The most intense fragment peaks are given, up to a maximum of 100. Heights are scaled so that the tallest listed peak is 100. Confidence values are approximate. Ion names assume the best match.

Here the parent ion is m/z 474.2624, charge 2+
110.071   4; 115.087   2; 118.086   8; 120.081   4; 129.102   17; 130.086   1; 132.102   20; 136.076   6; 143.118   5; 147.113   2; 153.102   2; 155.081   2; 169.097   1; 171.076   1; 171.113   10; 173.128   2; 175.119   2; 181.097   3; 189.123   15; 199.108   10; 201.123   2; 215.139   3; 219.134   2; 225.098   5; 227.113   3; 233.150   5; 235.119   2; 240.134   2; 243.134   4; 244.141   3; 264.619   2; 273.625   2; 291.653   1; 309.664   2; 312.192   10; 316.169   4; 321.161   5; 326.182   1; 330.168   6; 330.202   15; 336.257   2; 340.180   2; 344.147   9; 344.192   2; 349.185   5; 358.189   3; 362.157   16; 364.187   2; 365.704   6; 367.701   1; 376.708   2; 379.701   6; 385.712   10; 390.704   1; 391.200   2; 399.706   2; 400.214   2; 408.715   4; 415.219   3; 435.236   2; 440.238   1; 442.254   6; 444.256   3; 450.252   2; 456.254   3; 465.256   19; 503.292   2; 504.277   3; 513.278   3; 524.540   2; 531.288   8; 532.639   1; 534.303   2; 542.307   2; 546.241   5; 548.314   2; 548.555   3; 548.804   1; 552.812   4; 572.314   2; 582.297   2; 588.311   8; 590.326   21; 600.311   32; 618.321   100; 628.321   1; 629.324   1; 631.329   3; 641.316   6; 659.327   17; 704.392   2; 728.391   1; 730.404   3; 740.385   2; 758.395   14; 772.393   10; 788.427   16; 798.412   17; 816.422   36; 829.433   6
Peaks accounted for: y1 +L (132.102); y2 +T (233.150); y3 +P (330.202); b2 +SR (244.141); b4 +IS (444.256); b5 +S (531.288); b6 +S (618.321); b6++ (309.664); b7++ +P (358.189); b8 +T (816.422); b8++ (408.715); y2-H2O (215.139); y3-H2O (312.192); b2-NH3 (227.113); b5-H2O (513.278); b6-H2O (600.311); b7-H2O++ (349.185); b8-H2O (798.412); b8-H2O++ (399.706); a5 (503.292); a6 (590.326); a8 (788.427); precursor-H2O++ (465.256); internal PT-CO (171.113); internal IS-CO (173.128); internal PT-H2O (181.097); internal PT (199.108); internal IS (201.123)
Best hit: SRISSSPTL [99%]
Modifications: none; Elemental formula: C39H70N12O15; Calculated mass: 946.5084 Da; Bonds covered: 6 of 8; Protein match: Echinoderm microtubule-associated protein-like 4 (EML4, Q9HC35); Location: 914-922; Taxon: Homo sapiens; Stretches of unproven order: S1-R2, I3-S4

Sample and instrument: Origin (species): Homo sapiens. Protease: none. These are HCD spectra acquired on Orbitrap Fusion Lumos.